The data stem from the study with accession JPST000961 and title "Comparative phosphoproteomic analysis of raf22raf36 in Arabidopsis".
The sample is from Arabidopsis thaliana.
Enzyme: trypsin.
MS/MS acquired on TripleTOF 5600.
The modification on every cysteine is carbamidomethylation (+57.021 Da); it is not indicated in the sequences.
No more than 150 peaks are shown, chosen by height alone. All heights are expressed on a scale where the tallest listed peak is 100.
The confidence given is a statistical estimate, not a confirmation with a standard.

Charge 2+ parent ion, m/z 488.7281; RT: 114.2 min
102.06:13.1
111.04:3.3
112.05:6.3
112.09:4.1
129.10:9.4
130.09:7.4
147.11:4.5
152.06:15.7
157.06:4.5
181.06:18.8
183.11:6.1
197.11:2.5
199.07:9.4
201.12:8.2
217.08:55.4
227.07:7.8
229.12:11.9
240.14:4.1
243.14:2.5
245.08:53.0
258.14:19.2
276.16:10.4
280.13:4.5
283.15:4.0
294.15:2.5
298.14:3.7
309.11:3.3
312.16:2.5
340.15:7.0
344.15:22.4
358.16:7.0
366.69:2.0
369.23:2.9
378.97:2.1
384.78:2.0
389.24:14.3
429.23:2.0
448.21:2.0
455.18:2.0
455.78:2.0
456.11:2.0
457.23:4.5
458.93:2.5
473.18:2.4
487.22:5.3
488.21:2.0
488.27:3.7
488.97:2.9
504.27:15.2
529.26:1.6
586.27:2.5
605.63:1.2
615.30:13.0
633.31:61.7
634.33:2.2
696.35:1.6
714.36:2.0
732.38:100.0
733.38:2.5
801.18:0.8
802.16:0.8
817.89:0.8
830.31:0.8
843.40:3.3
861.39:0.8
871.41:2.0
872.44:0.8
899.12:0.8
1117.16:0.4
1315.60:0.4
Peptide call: DEVEDLEK
Estimated probability: 99%
Competing matches: none found
Chemical formula: C40H65N9O19 | Monoisotopic mass: 975.4397 Da | Intensity explained: 75% | Residues the ladder does not order: D1-E2
Marked peaks: E immonium at 102.06, y1-H2O at 129.10, y1-NH3 at 130.09, y1 at 147.11, int EV-CO at 201.12, a2 at 217.08, b2-H2O at 227.07, int EV at 229.12, b2 at 245.08, y2-H2O at 258.14, y2 at 276.16, int EVE-H2O at 340.15, b3 at 344.15, int EVE at 358.16, y6(2+) at 366.69, y3 at 389.24, b4-H2O at 455.18, int VEDL at 457.23, y4 at 504.27, y5-H2O at 615.30, y5 at 633.31, y6-H2O at 714.36, y6 at 732.38, y6 iso1 at 733.38, y7-H2O at 843.40